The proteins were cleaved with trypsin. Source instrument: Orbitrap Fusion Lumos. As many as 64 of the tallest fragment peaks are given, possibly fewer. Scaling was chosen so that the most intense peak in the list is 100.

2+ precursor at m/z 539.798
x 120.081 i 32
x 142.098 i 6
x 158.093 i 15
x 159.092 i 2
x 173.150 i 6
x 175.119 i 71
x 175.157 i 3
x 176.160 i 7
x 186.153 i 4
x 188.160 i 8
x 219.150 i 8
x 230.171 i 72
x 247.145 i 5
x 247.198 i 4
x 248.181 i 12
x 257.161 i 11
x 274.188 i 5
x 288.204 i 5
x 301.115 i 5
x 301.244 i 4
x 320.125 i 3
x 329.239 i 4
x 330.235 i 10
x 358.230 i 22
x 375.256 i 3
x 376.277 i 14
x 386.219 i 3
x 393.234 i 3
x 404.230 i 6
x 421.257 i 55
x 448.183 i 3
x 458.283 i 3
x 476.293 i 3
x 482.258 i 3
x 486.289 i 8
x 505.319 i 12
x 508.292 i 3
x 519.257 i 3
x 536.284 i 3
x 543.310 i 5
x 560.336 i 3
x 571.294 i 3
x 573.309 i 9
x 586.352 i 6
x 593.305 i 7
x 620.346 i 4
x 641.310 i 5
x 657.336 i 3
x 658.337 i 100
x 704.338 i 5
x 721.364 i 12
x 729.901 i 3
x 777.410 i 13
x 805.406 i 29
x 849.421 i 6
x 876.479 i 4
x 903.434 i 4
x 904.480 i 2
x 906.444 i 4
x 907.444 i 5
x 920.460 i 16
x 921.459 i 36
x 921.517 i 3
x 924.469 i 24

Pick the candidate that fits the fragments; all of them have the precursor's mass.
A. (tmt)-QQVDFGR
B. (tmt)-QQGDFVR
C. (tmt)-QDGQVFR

B: (tmt)-QQGDFVR. The matched b and y ions number 6 for A, 12 for B and 6 for C.

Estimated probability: 99%
Peaks accounted for: y1 at 175.119 | y2 at 274.188 | y3 at 421.257 | y4 at 536.284 | y5 at 593.305 | y6 at 721.364 | b1 at 358.230 | b2 at 486.289 | b3 at 543.310 | b4 at 658.337 | b5 at 805.406 | b6 at 904.480 | y1-NH3 at 158.093 | y2-NH3 at 257.161 | y3-NH3 at 404.230 | y4-NH3 at 519.257 | y6-NH3 at 704.338 | b4-NH3 at 641.310 | a1 at 330.235 | a5 at 777.410 | a6 at 876.479 | int(FV-CO) at 219.150 | int(FV) at 247.145 | int(QGD) at 301.115 | int(GDF) at 320.125 | int(QGDF) at 448.183 | immonium F at 120.081 | tag ion at 230.171